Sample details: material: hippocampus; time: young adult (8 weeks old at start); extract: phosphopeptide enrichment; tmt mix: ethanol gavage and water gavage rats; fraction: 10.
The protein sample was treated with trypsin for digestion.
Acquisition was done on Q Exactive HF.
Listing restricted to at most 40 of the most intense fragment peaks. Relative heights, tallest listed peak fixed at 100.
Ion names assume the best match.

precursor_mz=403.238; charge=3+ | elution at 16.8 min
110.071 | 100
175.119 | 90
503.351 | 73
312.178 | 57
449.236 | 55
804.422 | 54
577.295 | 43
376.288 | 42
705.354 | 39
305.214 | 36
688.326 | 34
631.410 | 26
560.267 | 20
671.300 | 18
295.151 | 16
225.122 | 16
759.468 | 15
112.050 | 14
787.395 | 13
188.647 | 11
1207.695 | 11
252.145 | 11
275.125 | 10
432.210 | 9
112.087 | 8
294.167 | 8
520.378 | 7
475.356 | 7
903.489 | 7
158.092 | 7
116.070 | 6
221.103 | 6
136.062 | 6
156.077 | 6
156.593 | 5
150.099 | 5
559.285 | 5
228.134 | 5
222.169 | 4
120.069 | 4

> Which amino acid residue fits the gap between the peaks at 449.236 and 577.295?
Subtraction gives 128.059, which matches the residue mass of glutamine (Q) (128.059).

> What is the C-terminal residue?
Arginine [R].

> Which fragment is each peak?
175.119: y1 +R, 312.178: y2 +H, 156.593: y2^2, 449.236: y3 +H, 225.122: y3^2, 577.295: y4 +Q, 705.354: y5 +Q, 804.422: y6 +V, 503.351: b2 +(+304.21)-VV, 631.410: b3 +Q, 759.468: b4 +Q, 158.092: y1-NH3, 294.167: y2-H2O, 295.151: y2-NH3, 432.210: y3-NH3, 559.285: y4-H2O, 560.267: y4-NH3, 688.326: y5-NH3, 787.395: y6-NH3, 376.288: a1, 475.356: a2, 1207.695: parent, 228.134: int. VQ, 275.125: int. HH, 110.071: H immonium, 112.087: R-NH3 immonium, 305.214: whole tag

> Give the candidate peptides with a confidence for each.
(+304.21)-VVQQHHR (confidence 99%)

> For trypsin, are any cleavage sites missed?
Missed cleavages: none.

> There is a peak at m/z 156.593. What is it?
The m/z 156.593 peak is y2^2, meaning the last 2 residues (HR), charge 2+.